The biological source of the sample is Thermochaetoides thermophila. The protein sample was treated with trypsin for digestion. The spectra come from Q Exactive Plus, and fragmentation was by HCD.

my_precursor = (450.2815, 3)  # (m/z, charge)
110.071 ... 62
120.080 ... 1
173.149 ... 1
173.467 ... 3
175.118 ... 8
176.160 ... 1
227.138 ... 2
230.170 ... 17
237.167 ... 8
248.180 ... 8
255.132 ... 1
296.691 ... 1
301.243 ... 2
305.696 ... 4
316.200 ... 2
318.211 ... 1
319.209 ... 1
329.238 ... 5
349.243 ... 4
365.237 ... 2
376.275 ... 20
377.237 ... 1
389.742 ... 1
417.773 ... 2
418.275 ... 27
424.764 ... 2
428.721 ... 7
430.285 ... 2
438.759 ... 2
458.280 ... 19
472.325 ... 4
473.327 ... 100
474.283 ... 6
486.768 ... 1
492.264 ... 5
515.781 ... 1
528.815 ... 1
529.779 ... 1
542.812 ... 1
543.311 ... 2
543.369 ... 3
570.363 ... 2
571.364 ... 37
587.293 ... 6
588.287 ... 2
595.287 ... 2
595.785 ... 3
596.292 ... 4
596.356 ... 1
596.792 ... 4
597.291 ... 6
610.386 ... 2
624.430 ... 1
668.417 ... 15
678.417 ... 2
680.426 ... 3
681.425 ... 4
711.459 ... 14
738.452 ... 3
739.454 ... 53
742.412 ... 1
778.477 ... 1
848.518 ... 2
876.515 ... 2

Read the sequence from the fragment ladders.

Precursor m/z 450.2815, charge 3+, neutral mass 1347.823 Da.

With water plus a proton (19.018) as the starting point, the y ladder from the C-terminus reads:
y1 376.275: +357.257 = K(+229.16)
y2 473.327: +97.052 = P
y3 610.386: +137.059 = H
y4 681.425: +71.039 = A
y5 778.477: +97.052 = P
How far from the last y ion to MH+? 570.35 = a stretch of undetermined residues

The b series goes from the N-terminus, and its starting value is a proton (1.007):
b1 329.238: +328.231 = V with the terminal +229.16
b2 458.280: +129.042 = E
b3 571.364: +113.084 = L/I
b4 668.417: +97.053 = P
b5 739.454: +71.037 = A
b6 876.515: +137.061 = H
Going from the last b ion to the whole peptide (MH+ minus water): 454.30 = a gap that could be K(+229.16) + P

Match = [+229.1629]-VELPAHPK[+229.1629], mass (calc.) = 1347.828 Da. The ladders do not distinguish L from I.

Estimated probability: 0.99
Fragment matches: Imm-H = 110.071, intact tag = 230.170, y(2)(2+) = 237.167, a(1) = 301.243, y(3)(2+) = 305.696, b(1) = 329.238, y(1) = 376.275, y(5)(2+) = 389.742, a(2) = 430.285, b(6)(2+) = 438.759, b(2) = 458.280, y(2) = 473.327, a(3) = 543.369, b(3) = 571.364, y(3) = 610.386, b(4) = 668.417, y(4) = 681.425, a(5) = 711.459, b(5) = 739.454, y(5) = 778.477, a(6) = 848.518, b(6) = 876.515